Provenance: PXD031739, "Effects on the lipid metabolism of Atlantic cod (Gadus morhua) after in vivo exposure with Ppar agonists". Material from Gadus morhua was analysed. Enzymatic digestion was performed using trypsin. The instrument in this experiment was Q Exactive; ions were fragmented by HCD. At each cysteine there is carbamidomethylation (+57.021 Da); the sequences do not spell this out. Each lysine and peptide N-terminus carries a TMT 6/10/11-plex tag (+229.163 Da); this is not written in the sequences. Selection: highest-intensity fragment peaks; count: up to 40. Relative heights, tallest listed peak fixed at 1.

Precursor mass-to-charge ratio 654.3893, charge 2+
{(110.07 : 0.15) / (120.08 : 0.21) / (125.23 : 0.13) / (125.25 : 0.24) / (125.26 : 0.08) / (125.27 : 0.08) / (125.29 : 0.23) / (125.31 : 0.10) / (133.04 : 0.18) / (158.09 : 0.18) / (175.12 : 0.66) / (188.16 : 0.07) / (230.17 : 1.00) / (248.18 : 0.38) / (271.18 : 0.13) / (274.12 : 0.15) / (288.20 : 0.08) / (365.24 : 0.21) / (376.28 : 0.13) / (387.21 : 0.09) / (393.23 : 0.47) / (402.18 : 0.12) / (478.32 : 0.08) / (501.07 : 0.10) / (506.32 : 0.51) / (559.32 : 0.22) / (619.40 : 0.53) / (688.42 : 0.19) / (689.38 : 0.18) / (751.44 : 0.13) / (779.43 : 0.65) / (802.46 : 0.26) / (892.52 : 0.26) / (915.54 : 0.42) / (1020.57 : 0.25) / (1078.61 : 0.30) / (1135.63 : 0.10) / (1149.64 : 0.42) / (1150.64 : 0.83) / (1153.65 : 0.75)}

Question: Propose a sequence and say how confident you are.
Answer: YLLCLQLR, 99%

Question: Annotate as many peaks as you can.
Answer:
133.04  Imm-C(cam)
158.09  y(1)-NH3
175.12  y(1)
230.17  tag ion
271.18  y(2)-NH3
274.12  int LC
288.20  y(2)
365.24  a(1)
387.21  int LLC
393.23  b(1)
402.18  int CLQ
478.32  a(2)
506.32  b(2)
619.40  b(3)
689.38  y(5)
751.44  a(4)
779.43  b(4)
802.46  y(6)
892.52  b(5)
915.54  y(7)
1020.57  b(6)

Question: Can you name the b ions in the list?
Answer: b1, b2, b3, b4, b5 and b6.

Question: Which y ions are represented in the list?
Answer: y1, y2, y5, y6 and y7.

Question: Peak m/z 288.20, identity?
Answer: The peak at m/z 288.20 comes from y(2), that is, the last 2 residues (LR), charge 1+.

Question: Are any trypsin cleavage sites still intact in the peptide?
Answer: None present.